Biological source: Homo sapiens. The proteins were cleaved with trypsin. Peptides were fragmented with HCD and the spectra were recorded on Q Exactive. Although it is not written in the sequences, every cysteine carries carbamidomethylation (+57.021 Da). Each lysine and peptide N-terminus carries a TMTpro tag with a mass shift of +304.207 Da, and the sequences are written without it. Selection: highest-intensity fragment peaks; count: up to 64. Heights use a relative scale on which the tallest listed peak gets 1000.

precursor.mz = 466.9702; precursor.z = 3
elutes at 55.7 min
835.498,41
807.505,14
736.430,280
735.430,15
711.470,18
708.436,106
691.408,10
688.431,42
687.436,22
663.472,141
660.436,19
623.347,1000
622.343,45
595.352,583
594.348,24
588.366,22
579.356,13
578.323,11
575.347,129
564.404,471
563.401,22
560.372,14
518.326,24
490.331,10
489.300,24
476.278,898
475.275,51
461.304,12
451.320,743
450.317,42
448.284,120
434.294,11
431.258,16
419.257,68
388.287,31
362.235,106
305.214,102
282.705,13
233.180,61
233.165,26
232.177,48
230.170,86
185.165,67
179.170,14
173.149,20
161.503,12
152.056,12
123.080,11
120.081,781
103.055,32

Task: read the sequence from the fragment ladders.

Neutral mass 1397.889 Da (precursor m/z 466.9702, 3+).

From the C-terminus, the y series, with water plus one proton (19.018) as its origin:
y1 451.320: +432.302 = K(+304.21)
y2 564.404: +113.084 = L/I
y3 663.472: +99.068 = V
Remainder from the last y ion to MH+: 735.42 = a gap, left open

b fragments, read from the N-terminus, starting with one proton (1.007):
b1 362.235: +361.228 = G with the terminal +304.21
b2 476.278: +114.043 = N
b3 623.347: +147.069 = F
b4 736.430: +113.083 = L/I
b5 835.498: +99.068 = V
Last b ion to MH+ minus water: 545.39 = maybe K(+304.21) + L/I; order not shown

The peptide in the match is GNFLVLK, at 1397.889 Da by calculation. Caveat: nothing in these steps tells L from I.

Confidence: 0.95
Ions assigned: 623.347 -> b3, 476.278 -> b2, 120.081 -> imm F, 451.320 -> y1, 595.352 -> a3, 564.404 -> y2, 736.430 -> b4, 663.472 -> y3, 448.284 -> a2, 362.235 -> b1, 708.436 -> a4, 305.214 -> cleaved tag, 835.498 -> b5, 807.505 -> a5, 282.705 -> y2^2+, 434.294 -> y1-NH3